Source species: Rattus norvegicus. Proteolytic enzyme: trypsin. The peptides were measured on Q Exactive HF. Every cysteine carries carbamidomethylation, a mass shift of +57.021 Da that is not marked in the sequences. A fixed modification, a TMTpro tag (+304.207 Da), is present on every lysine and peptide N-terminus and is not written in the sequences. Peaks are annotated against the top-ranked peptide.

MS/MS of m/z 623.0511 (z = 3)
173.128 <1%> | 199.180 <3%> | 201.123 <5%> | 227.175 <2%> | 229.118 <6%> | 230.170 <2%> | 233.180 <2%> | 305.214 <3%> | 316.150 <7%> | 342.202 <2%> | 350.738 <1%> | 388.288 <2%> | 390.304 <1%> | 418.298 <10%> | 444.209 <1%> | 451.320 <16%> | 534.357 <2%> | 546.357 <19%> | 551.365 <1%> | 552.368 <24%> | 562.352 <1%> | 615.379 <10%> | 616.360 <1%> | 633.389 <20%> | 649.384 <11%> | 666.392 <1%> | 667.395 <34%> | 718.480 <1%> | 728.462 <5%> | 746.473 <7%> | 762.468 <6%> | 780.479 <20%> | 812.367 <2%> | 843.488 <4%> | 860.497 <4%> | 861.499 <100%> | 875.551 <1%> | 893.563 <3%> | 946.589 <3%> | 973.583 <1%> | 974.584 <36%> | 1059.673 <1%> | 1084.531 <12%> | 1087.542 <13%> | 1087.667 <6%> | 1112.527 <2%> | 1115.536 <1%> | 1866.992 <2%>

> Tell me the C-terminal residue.
The residue is lysine (K).

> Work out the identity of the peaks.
{"y1 +K": 451.320, "y2 +T": 552.368, "y3 +D": 667.395, "y4 +L": 780.479, "y5 +L": 893.563, "b1 +L": 418.298, "b2 +Q": 546.357, "b3 +S": 633.389, "b4 +L": 746.473, "b5 +D": 861.499, "b6 +L": 974.584, "b7 +L": 1087.667, "y2-H2O": 534.357, "y3-H2O": 649.384, "y4-H2O": 762.468, "y5-H2O": 875.551, "b3-H2O": 615.379, "b3-NH3": 616.360, "b4-H2O": 728.462, "b5-H2O": 843.488, "a1": 390.304, "a4": 718.480, "a6": 946.589, "a7": 1059.673, "int SL-CO": 173.128, "int LL-CO": 199.180, "int SL": 201.123, "int LL": 227.175, "int LD": 229.118, "int SLD": 316.150, "int LDL": 342.202, "int QSLD": 444.209, "tag ion": 305.214}

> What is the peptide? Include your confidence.
  LQSLDLLLDTK | secure